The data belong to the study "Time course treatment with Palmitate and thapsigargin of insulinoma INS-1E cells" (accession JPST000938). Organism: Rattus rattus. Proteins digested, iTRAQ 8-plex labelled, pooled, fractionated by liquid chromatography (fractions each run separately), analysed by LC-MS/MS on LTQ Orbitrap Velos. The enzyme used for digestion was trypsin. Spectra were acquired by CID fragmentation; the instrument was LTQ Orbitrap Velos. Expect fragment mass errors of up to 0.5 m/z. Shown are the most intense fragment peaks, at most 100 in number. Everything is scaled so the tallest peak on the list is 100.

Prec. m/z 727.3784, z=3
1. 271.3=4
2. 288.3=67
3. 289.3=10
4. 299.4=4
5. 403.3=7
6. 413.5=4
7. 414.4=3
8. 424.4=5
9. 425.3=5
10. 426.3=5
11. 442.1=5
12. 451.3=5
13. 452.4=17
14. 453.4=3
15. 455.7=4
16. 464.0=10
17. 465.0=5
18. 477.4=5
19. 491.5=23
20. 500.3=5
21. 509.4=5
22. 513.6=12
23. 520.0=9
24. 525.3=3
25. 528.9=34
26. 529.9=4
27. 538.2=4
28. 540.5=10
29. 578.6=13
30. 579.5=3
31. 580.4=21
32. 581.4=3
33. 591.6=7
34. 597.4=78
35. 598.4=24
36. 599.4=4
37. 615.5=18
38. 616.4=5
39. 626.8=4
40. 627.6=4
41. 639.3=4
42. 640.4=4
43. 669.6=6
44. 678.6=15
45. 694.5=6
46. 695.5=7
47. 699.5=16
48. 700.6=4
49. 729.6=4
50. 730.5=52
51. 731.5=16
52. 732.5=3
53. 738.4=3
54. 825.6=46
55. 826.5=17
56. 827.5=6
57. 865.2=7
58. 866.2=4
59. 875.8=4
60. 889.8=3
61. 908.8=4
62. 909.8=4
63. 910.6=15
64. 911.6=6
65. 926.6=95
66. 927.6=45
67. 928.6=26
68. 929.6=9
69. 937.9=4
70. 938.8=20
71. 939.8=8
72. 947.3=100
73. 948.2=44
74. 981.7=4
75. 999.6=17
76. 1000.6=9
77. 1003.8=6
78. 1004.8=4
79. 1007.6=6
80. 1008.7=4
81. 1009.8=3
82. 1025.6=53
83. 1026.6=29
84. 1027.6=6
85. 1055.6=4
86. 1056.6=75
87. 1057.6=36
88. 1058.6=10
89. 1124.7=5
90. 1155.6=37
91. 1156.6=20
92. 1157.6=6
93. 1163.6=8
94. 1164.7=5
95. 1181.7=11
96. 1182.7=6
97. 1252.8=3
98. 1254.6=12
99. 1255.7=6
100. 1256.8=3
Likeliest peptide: (itraq8)-FYDPTAGVVTLDGHDLR (prob. 99%)
Explained intensity: 71%
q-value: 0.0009
Residues whose order the peaks leave open: P4-T5, L11-D12, L16-R17
Ion assignments:
y2 288.3
y3 403.3
a1 424.4
b1 452.4
b1 M+1 453.4
y8++ 464.0
y9++ 513.6
y4 540.5
b8++ 578.6
y5-NH3 580.4
y5-NH3 M+1 581.4
y11++ 591.6
y5 597.4
y5 M+1 598.4
b2 615.5
b2 M+1 616.4
b10++ 678.6
y6-H2O 694.5
b3 730.5
b3 M+1 731.5
y7 825.6
y7 M+1 826.5
y16++ 865.2
b5-H2O 910.6
b5-H2O M+1 911.6
y8 926.6
y8 M+1 927.6
b15++ 947.3
b6 999.6
b6 M+1 1000.6
y9 1025.6
y9 M+1 1026.6
b7 1056.6
b7 M+1 1057.6
y10 1124.7
b8 1155.6
b8 M+1 1156.6
y11 1181.7
y11 M+1 1182.7
y12 1252.8
b9 1254.6
b9 M+1 1255.7